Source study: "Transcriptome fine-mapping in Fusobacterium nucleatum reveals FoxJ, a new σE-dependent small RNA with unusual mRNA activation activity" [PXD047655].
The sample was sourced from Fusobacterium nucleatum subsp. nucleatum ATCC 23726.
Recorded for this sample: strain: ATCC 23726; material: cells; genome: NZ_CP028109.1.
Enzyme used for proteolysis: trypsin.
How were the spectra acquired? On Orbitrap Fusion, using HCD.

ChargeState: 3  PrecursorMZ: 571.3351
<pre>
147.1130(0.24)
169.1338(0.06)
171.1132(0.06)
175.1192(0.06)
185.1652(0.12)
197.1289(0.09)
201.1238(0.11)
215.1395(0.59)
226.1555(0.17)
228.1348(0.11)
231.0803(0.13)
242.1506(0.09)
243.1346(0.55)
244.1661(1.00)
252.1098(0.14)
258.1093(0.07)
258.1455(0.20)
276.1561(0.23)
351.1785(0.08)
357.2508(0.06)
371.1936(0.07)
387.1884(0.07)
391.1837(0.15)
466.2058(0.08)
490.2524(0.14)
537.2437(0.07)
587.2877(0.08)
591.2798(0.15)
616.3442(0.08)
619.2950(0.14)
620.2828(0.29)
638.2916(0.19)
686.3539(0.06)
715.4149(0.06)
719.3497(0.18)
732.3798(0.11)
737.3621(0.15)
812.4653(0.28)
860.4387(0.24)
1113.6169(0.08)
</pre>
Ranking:
  IEIVQESKIDSIIPK | fairly high, 90%
Elemental formula: C77H134N18O25
Calculated monoisotopic mass: 1710.9768 Da
Share of listed intensity explained: 38%
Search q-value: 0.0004
Measured neutral mass: 1710.983 Da
Order not shown by the fragments: I1-E2, I3-I12
Matched peaks:
y1 147.1130
a2 215.1395
y2-H2O 226.1555
b2 243.1346
y2 244.1661
y3 357.2508
Probably co-isolated: GGHVDATVLGALEVDEK, charge 3, m/z 570.63; its peaks: b3 252.1098, y2 276.1561, b4 351.1785, y3 391.1837, b5 466.2058, y4 490.2524, b6 537.2437, y5 619.2950, b7 638.2916, y6 732.3798, b8 737.3621, y8 860.4387